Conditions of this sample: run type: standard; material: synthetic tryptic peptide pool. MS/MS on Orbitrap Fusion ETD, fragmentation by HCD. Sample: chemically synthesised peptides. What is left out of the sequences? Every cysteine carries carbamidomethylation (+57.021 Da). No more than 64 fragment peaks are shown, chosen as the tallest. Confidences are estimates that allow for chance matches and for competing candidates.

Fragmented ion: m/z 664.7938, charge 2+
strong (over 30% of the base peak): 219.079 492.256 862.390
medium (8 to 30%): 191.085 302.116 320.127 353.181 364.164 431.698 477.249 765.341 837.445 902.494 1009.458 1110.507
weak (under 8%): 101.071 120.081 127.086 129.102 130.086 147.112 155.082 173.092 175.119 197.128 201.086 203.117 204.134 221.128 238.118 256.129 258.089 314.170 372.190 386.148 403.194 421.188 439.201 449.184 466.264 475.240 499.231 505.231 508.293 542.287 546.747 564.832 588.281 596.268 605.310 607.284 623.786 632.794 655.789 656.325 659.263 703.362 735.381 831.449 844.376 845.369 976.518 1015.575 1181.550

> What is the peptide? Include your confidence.
M(ox)ATFPCQLCGK
Assignment confidence: 99%
Also possible: nothing close

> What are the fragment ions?
101.071 (imm. Q) | 120.081 (imm. F) | 129.102 (y1-H2O) | 130.086 (y1-NH3) | 147.112 (y1) | 155.082 (b2-CH4SO) | 173.092 (internal AT) | 191.085 (a2) | 204.134 (y2) | 219.079 (b2) | 256.129 (b3-CH4SO) | 258.089 (internal PC) | 302.116 (b3-H2O) | 320.127 (b3) | 364.164 (y3) | 386.148 (internal PCQ) | 403.194 (b4-CH4SO) | 431.698 (y7++) | 449.184 (b4-H2O) | 477.249 (y4) | 499.231 (internal PCQL) | 505.231 (y8++) | 546.747 (y9-H2O++) | 588.281 (y5-NH3) | 605.310 (y5) | 632.794 (parent-CH4SO++) | 655.789 (parent-H2O++) | 659.263 (internal PCQLC) | 765.341 (y6) | 845.369 (y7-NH3) | 862.390 (y7) | 1009.458 (y8) | 1110.507 (y9) | 1181.550 (y10)

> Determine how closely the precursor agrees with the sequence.
m/z calculated: 664.7934. Resulting error: +0.6 ppm.

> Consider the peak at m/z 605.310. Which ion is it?
The ion y5 gives the peak at m/z 605.310; it corresponds to the last 5 residues (QLCGK), charge 1+.

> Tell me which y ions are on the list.
y1, y2, y3, y4, y5, y6, y7, y8, y9 and y10.

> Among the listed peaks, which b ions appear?
b2 and b3.